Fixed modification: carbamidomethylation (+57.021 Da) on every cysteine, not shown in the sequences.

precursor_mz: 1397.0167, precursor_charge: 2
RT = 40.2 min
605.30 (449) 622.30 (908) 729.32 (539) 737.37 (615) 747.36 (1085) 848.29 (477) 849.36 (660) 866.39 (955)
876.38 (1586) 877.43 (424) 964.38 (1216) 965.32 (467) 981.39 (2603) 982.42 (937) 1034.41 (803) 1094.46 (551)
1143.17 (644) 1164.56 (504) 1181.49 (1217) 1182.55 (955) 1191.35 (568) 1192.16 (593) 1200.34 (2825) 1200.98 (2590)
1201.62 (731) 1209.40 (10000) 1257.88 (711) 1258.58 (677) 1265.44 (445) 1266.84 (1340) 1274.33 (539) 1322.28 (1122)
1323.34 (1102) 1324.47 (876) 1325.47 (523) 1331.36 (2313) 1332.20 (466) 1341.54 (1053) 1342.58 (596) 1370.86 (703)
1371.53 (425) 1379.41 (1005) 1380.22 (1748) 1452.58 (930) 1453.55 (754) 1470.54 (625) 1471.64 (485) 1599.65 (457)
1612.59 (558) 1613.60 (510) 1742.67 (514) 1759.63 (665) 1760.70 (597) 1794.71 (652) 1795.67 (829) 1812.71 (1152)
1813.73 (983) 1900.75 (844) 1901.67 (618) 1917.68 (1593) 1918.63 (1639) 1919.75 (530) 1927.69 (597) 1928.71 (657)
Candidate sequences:
* CTDPSSVEGTCEECSIDEDCKSNN, probability 0.99
Modifications: only the fixed ones | Formula: C104H165N31O51S4 | Mass error: +1.2 ppm | Explained intensity: 65% | Bond coverage: 14 of 23 | Organism: Homo sapiens | Order taken from the database: C1-T2, P4-V7, G9-T10, C20-N24
Ions assigned: 1209.40 -> y21 2+ | 981.39 -> y8 | 1918.63 -> y16 iso1 | 1917.68 -> y16 | 876.38 -> b8 | 1266.84 -> y22 2+ | 1181.49 -> y10 | 964.38 -> y8-NH3 | 1812.71 -> b16 | 747.36 -> b7 | 1341.54 -> y11 | 1813.73 -> b16 iso1 | 866.39 -> y7 | 1182.55 -> y10 iso1 | 982.42 -> y8 iso1 | 1452.58 -> b13 | 622.30 -> y5 | 1900.75 -> y16-NH3 | 1034.41 -> b10 | 1759.63 -> y14 | 849.36 -> y7-NH3 | 1928.71 -> b17 iso1 | 1794.71 -> b16-H2O | 1470.54 -> y12 | 1901.67 -> y16-NH3 iso1 | 737.37 -> y6 | 1760.70 -> y14 iso1 | 1927.69 -> b17 | 1342.58 -> y11 iso1 | 1612.59 -> b14 | 1094.46 -> y9 | 729.32 -> b7-H2O | 1742.67 -> y14-NH3 | 1613.60 -> b14 iso1 | 1164.56 -> y10-NH3 | 1471.64 -> y12 iso1 | 965.32 -> y8-NH3 iso1 | 1599.65 -> y13 | 605.30 -> y5-NH3 | 877.43 -> b8 iso1

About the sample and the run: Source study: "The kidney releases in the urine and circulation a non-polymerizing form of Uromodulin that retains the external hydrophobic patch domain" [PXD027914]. organism=Homo sapiens. Protease: chymotrypsin. Spectra were acquired by CID fragmentation. Fragment masses are of low resolution, good to about 0.5 m/z.